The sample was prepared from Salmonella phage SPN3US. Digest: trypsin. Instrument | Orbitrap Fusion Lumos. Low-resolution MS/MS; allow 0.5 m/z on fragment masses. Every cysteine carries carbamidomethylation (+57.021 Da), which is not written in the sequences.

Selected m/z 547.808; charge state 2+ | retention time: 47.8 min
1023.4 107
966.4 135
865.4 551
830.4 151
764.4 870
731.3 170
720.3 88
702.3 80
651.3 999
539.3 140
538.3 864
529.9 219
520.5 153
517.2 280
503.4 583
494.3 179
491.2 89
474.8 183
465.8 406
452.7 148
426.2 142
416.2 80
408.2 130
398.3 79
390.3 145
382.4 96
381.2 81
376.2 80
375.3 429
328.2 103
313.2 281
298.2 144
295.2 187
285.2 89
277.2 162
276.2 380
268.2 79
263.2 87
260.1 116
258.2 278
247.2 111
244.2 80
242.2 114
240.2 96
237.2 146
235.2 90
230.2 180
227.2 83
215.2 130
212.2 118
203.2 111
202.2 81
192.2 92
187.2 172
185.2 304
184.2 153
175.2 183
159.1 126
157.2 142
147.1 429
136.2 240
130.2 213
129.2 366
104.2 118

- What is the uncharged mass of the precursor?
  The calculation (m/z − 1.00728) × 2 returns 1093.601 Da.

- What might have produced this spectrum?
  AGTTLLYVEK
Posterior probability: 0.99
Other candidates: none

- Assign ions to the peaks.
  129.2 = b2 or y1-18, 136.2 = imm Y, 147.1 = y1, 202.2 = a3, 212.2 = b3-18, 230.2 = b3, 258.2 = y2-18, 276.2 = y2, 313.2 = b4-18, 375.3 = y3, 376.2 = y3 13C, 426.2 = b5-18, 538.3 = y4, 539.3 = y4 13C, 651.3 = y5, 702.3 = b7-18, 720.3 = b7, 764.4 = y6, 865.4 = y7, 966.4 = y8, 1023.4 = y9

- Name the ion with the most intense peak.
  m/z 651.3 represents y5, namely the last 5 residues (LYVEK), charge 1+.

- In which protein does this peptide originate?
  Uncharacterized protein (SPN3US_0112, G5DEK5), residues 11 to 20.

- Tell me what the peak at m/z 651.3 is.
  m/z 651.3 corresponds to y5, i.e. the last 5 residues (LYVEK), charge 1+.